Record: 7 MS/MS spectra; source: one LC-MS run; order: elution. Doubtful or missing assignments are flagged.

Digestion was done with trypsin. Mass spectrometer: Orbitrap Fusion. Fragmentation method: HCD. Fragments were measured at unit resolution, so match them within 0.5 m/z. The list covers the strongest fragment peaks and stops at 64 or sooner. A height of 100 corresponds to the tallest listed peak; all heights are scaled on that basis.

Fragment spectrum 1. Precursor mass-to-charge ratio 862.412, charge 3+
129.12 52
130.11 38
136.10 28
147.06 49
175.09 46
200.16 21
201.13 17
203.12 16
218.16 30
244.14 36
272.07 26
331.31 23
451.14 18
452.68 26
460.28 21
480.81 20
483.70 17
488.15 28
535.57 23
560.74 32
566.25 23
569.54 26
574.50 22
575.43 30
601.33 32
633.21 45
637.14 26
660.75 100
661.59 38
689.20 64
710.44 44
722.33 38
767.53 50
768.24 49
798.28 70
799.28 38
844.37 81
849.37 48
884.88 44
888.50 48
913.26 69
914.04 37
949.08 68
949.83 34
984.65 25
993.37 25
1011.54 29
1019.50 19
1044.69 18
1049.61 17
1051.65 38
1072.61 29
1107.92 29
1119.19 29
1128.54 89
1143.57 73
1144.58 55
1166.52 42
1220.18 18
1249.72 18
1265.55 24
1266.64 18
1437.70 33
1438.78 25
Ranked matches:
#1 K(ac)AEEHISSSHGDVDYAQASAELAK, probable, 85%
Calculated mass: 2584.2041 Da; Precursor neutral mass: 2584.214 Da
Fragment ions:
129.12 52 y1-H2O
130.11 38 ?
136.10 28 imm(Y)
147.06 49 y1
175.09 46 ?
200.16 21 y2-H2O
201.13 17 ?
203.12 16 ?
218.16 30 y2
244.14 36 ?
272.07 26 ?
331.31 23 y3
451.14 18 ?
452.68 26 ?
460.28 21 y4
480.81 20 ?
483.70 17 ?
488.15 28 ?
535.57 23 ?
560.74 32 ?
566.25 23 ?
569.54 26 ?
574.50 22 ?
575.43 30 ?
601.33 32 ?
633.21 45 y12++ or b17+++
637.14 26 b5
660.75 100 b12++
661.59 38 ?
689.20 64 y7
710.44 44 b13++
722.33 38 ?
767.53 50 ?
768.24 49 b14++
798.28 70 ?
799.28 38 ?
844.37 81 ?
849.37 48 b15++
884.88 44 b16++
888.50 48 y9
913.26 69 ?
914.04 37 ?
949.08 68 b17++
949.83 34 ?
984.65 25 b18++
993.37 25 b9-H2O
1011.54 29 b9
1019.50 19 ?
1044.69 18 ?
1049.61 17 ?
1051.65 38 y10
1072.61 29 ?
1107.92 29 y21++
1119.19 29 b21-H2O++
1128.54 89 ?
1143.57 73 ?
1144.58 55 ?
1166.52 42 y11
1220.18 18 b23++
1249.72 18 ?
1265.55 24 y12
1266.64 18 y12 M+1
1437.70 33 y14
1438.78 25 y14 M+1

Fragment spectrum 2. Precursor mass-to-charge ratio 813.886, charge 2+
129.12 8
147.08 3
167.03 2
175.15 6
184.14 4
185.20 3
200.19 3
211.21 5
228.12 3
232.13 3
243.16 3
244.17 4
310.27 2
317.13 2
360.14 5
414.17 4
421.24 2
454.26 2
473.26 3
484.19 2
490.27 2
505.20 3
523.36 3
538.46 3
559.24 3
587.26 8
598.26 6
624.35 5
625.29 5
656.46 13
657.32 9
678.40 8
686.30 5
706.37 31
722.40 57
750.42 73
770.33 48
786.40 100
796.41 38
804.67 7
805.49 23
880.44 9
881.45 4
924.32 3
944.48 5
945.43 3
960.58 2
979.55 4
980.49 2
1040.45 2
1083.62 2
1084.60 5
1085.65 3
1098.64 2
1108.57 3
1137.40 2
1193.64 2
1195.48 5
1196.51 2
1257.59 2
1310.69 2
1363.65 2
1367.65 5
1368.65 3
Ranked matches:
#1 QMGN(deam)SEVGHVNLGAGR, confident, 98%
Calculated mass: 1625.7580 Da; Precursor neutral mass: 1625.757 Da
Fragment ions:
129.12 8 ?
147.08 3 ?
167.03 2 ?
175.15 6 y1
184.14 4 ?
185.20 3 ?
200.19 3 ?
211.21 5 ?
228.12 3 ?
232.13 3 ?
243.16 3 b2-NH3
244.17 4 ?
310.27 2 ?
317.13 2 b3
360.14 5 y4
414.17 4 b4-H2O
421.24 2 ?
454.26 2 ?
473.26 3 y5
484.19 2 ?
490.27 2 y10++
505.20 3 ?
523.36 3 ?
538.46 3 ?
559.24 3 ?
587.26 8 y6
598.26 6 y12++
624.35 5 ?
625.29 5 ?
656.46 13 ?
657.32 9 ?
678.40 8 ?
686.30 5 y7
706.37 31 ?
722.40 57 ?
750.42 73 ?
770.33 48 ?
786.40 100 b8-H2O
796.41 38 ?
804.67 7 ?
805.49 23 ?
880.44 9 y9
881.45 4 y9 M+1
924.32 3 b9-NH3
944.48 5 ?
945.43 3 ?
960.58 2 ?
979.55 4 y10
980.49 2 y10 M+1
1040.45 2 b10
1083.62 2 ?
1084.60 5 ?
1085.65 3 ?
1098.64 2 ?
1108.57 3 y11
1137.40 2 b11-NH3
1193.64 2 ?
1195.48 5 y12
1196.51 2 y12 M+1
1257.59 2 ?
1310.69 2 y13
1363.65 2 ?
1367.65 5 y14
1368.65 3 y14 M+1

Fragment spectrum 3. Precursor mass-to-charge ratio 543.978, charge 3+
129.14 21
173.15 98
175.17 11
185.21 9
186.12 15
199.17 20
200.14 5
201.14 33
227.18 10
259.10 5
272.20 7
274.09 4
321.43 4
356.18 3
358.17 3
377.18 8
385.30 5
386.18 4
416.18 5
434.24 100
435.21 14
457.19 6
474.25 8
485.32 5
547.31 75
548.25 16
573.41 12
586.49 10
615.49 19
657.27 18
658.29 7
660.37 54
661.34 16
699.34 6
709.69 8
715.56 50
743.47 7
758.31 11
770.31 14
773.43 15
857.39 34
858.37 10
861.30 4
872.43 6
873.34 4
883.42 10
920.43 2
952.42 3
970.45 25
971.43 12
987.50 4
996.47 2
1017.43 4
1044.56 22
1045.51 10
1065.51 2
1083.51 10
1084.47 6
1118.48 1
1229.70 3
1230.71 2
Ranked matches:
#1 TVAEGKGN(deam)VILIGTTR, confident, 98%
Calculated mass: 1628.9097 Da; Precursor neutral mass: 1628.912 Da
Fragment ions:
129.14 21 ?
173.15 98 a2
175.17 11 y1
185.21 9 ?
186.12 15 ?
199.17 20 ?
200.14 5 ?
201.14 33 b2
227.18 10 ?
259.10 5 y2-NH3
272.20 7 b3
274.09 4 y5++
321.43 4 ?
356.18 3 ?
358.17 3 ?
377.18 8 y3
385.30 5 ?
386.18 4 ?
416.18 5 y4-H2O
434.24 100 y4
435.21 14 y4 M+1
457.19 6 ?
474.25 8 ?
485.32 5 y9-H2O++
547.31 75 y5
548.25 16 y5 M+1
573.41 12 ?
586.49 10 ?
615.49 19 y12++
657.27 18 ?
658.29 7 ?
660.37 54 y6
661.34 16 y6 M+1
699.34 6 ?
709.69 8 ?
715.56 50 y14++
743.47 7 ?
758.31 11 b8
770.31 14 ?
773.43 15 y7
857.39 34 b9
858.37 10 b9 M+1
861.30 4 ?
872.43 6 y8
873.34 4 y8 M+1
883.42 10 ?
920.43 2 ?
952.42 3 b10-H2O
970.45 25 b10
971.43 12 b10 M+1
987.50 4 y9
996.47 2 ?
1017.43 4 ?
1044.56 22 y10
1045.51 10 y10 M+1
1065.51 2 b11-H2O
1083.51 10 b11
1084.47 6 b11 M+1
1118.48 1 ?
1229.70 3 y12
1230.71 2 y12 M+1

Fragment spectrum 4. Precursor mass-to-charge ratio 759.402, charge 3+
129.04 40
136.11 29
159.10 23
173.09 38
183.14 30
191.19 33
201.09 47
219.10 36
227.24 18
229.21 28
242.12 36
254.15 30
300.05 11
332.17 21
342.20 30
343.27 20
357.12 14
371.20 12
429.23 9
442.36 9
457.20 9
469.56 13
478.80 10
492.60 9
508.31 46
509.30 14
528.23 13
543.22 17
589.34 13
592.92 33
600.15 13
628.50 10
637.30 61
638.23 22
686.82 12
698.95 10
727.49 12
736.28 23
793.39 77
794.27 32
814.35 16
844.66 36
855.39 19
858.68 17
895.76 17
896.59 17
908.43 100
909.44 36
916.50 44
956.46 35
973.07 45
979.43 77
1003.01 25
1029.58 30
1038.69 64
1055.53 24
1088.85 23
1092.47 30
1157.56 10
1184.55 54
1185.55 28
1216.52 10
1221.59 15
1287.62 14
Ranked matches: unidentified
Precursor neutral mass: 2275.184 Da

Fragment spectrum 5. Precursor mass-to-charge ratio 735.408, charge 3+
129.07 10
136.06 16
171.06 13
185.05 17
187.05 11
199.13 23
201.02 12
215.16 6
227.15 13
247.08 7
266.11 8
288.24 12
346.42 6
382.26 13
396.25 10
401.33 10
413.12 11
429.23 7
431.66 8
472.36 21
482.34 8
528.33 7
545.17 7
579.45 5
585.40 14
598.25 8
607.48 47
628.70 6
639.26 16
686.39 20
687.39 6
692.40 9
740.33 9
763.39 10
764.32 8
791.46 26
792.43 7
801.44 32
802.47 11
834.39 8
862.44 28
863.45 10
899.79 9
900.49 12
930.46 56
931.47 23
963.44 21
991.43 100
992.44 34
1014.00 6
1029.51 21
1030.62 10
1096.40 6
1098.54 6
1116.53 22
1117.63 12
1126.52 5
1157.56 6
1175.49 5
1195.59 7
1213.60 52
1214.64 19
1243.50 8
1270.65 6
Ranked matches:
#1 (ac)-FQKVFVAEPSVEDTIAILR, likely, 65%
#2 FQK(ac)VFVAEPSVEDTIAILR, unlikely, 15%
Localization is not certain.
Precursor neutral mass: 2203.202 Da
Fragment ions, assuming the first:
129.07 10 ?
136.06 16 ?
171.06 13 ?
185.05 17 ?
187.05 11 ?
199.13 23 ?
201.02 12 y3++
215.16 6 ?
227.15 13 ?
247.08 7 ?
266.11 8 ?
288.24 12 y2
346.42 6 ?
382.26 13 ?
396.25 10 b6++
401.33 10 y3 or y7++
413.12 11 ?
429.23 7 b3-NH3
431.66 8 b7++
472.36 21 y4
482.34 8 ?
528.33 7 ?
545.17 7 b4
579.45 5 b10-H2O++
585.40 14 y5
598.25 8 y11-H2O++
607.48 47 y11++
628.70 6 b11-H2O++
639.26 16 ?
686.39 20 y6
687.39 6 y6 M+1
692.40 9 b5
740.33 9 ?
763.39 10 a6
764.32 8 ?
791.46 26 b6
792.43 7 b6 M+1
801.44 32 y7
802.47 11 y7 M+1
834.39 8 a7
862.44 28 b7
863.45 10 b7 M+1
899.79 9 ?
900.49 12 ?
930.46 56 y8
931.47 23 y8 M+1
963.44 21 a8
991.43 100 b8
992.44 34 b8 M+1
1014.00 6 ?
1029.51 21 y9
1030.62 10 y9 M+1
1096.40 6 ?
1098.54 6 y10-H2O
1116.53 22 y10
1117.63 12 y10 M+1
1126.52 5 ?
1157.56 6 b10-H2O
1175.49 5 b10
1195.59 7 y11-H2O
1213.60 52 y11
1214.64 19 y11 M+1
1243.50 8 ?
1270.65 6 ?

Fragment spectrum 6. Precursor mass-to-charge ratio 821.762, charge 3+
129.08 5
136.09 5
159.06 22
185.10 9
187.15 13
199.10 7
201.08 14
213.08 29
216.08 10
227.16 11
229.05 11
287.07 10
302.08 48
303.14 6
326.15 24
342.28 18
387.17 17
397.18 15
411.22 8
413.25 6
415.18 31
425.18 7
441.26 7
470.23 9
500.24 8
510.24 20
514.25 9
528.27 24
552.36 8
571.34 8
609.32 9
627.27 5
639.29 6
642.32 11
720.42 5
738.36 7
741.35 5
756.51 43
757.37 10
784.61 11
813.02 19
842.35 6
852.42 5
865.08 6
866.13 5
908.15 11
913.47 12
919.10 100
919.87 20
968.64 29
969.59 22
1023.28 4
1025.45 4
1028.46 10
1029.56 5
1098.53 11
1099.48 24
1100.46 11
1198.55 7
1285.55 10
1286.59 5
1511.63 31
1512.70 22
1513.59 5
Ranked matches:
#1 SVDILVPDLPESVADATVATWHK, confident, 99%
Calculated mass: 2462.2693 Da; Precursor neutral mass: 2462.264 Da
Fragment ions:
129.08 5 y1-H2O
136.09 5 ?
159.06 22 imm(W)
185.10 9 ?
187.15 13 b2
199.10 7 ?
201.08 14 ?
213.08 29 ?
216.08 10 ?
227.16 11 ?
229.05 11 ?
287.07 10 ?
302.08 48 b3
303.14 6 ?
326.15 24 ?
342.28 18 ?
387.17 17 a4
397.18 15 b4-H2O
411.22 8 ?
413.25 6 ?
415.18 31 b4
425.18 7 ?
441.26 7 ?
470.23 9 y3
500.24 8 a5
510.24 20 b5-H2O
514.25 9 ?
528.27 24 b5
552.36 8 ?
571.34 8 y4
609.32 9 b6-H2O
627.27 5 b6
639.29 6 ?
642.32 11 y5
720.42 5 ?
738.36 7 ?
741.35 5 y6
756.51 43 y14++
757.37 10 ?
784.61 11 ?
813.02 19 y15++
842.35 6 y7
852.42 5 ?
865.08 6 ?
866.13 5 ?
908.15 11 ?
913.47 12 y8
919.10 100 y17++
919.87 20 ?
968.64 29 y18++
969.59 22 ?
1023.28 4 ?
1025.45 4 ?
1028.46 10 y9
1029.56 5 y9 M+1
1098.53 11 ?
1099.48 24 y10
1100.46 11 y10 M+1
1198.55 7 y11
1285.55 10 y12
1286.59 5 y12 M+1
1511.63 31 y14
1512.70 22 y14 M+1
1513.59 5 ?

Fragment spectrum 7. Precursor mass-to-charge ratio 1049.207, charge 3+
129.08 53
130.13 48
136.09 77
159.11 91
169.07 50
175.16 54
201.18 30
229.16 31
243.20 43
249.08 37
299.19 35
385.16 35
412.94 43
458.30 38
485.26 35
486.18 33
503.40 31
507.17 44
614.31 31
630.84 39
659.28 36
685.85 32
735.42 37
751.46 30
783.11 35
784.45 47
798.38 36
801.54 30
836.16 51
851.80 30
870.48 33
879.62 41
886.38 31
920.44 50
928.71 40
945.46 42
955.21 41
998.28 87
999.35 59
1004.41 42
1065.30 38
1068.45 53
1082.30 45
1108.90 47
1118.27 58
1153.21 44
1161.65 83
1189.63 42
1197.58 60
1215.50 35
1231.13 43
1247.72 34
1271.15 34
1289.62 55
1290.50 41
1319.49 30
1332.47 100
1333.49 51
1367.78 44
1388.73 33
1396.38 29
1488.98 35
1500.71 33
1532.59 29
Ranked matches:
#1 IYDQMLRPEWPALGSVQYTIQK(carb)FYR, probable, 90%
Calculated mass: 3144.5855 Da; Precursor neutral mass: 3144.599 Da
Fragment ions:
129.08 53 ?
130.13 48 ?
136.09 77 imm(Y)
159.11 91 imm(W)
169.07 50 ?
175.16 54 y1
201.18 30 ?
229.16 31 ?
243.20 43 ?
249.08 37 a2
299.19 35 ?
385.16 35 ?
412.94 43 ?
458.30 38 ?
485.26 35 y3
486.18 33 ?
503.40 31 ?
507.17 44 ?
614.31 31 ?
630.84 39 ?
659.28 36 ?
685.85 32 ?
735.42 37 ?
751.46 30 ?
783.11 35 ?
784.45 47 y5
798.38 36 ?
801.54 30 ?
836.16 51 b14++
851.80 30 ?
870.48 33 ?
879.62 41 b15++
886.38 31 ?
920.44 50 b7
928.71 40 ?
945.46 42 ?
955.21 41 ?
998.28 87 y7
999.35 59 y7 M+1
1004.41 42 ?
1065.30 38 y17++
1068.45 53 ?
1082.30 45 ?
1108.90 47 ?
1118.27 58 ?
1153.21 44 ?
1161.65 83 y8
1189.63 42 ?
1197.58 60 ?
1215.50 35 ?
1231.13 43 ?
1247.72 34 ?
1271.15 34 ?
1289.62 55 y9
1290.50 41 y9 M+1
1319.49 30 ?
1332.47 100 b10
1333.49 51 b10 M+1
1367.78 44 ?
1388.73 33 y10
1396.38 29 ?
1488.98 35 ?
1500.71 33 b12
1532.59 29 y12